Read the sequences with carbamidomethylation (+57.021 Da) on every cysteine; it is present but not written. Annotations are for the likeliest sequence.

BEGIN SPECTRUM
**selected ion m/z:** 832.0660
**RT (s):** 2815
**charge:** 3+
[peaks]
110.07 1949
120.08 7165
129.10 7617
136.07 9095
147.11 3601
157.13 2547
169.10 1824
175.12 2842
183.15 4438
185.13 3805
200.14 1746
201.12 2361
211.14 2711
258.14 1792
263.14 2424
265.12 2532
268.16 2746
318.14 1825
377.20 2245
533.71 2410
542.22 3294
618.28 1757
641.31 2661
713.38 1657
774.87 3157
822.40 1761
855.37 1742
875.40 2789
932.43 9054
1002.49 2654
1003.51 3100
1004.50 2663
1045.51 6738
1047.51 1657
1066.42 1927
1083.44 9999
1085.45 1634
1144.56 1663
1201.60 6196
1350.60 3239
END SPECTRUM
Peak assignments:
m/z 147.11: y1 +K
m/z 377.20: y3 +TE
m/z 641.31: y5 +TY
m/z 875.40: y7 +SF
m/z 932.43: y8 +G
m/z 1045.51: y9 +I
m/z 1144.56: y10 +V
m/z 1201.60: y11 +G
m/z 855.37: b6
m/z 1083.44: b8 +NN
m/z 542.22: b8^2+
m/z 1350.60: b11 +PLG
m/z 129.10: y1-H2O
m/z 258.14: y2-H2O
m/z 1066.42: b8-NH3
m/z 533.71: b8-NH3^2+
m/z 183.15: int. PL-CO
m/z 211.14: int. PL
m/z 265.12: int. TY
m/z 268.16: int. PLG
m/z 120.08: immonium F
m/z 136.07: immonium Y
Possible peptides:
1. YRYEQDNNPLGVIGSFTYTEK [99%]
Chemical formula: C112H164N28O37; Monoisotopic mass: 2493.1812 Da; Mass error: -2.0 ppm; Backbone bonds with an ion: 10 of 20; Stretches of unproven order: Y1-D6, P9-L10, S15-F16, T17-Y18, T19-E20

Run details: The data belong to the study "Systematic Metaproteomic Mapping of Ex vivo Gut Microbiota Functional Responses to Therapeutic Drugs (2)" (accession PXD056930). Recorded for this sample: organism: human gut metagenome; material: feces (ex vivo cultured gut microbiota). Digestion of the proteins employed trypsin. Instrument used: Orbitrap Exploris 480. Fragmentation used: HCD.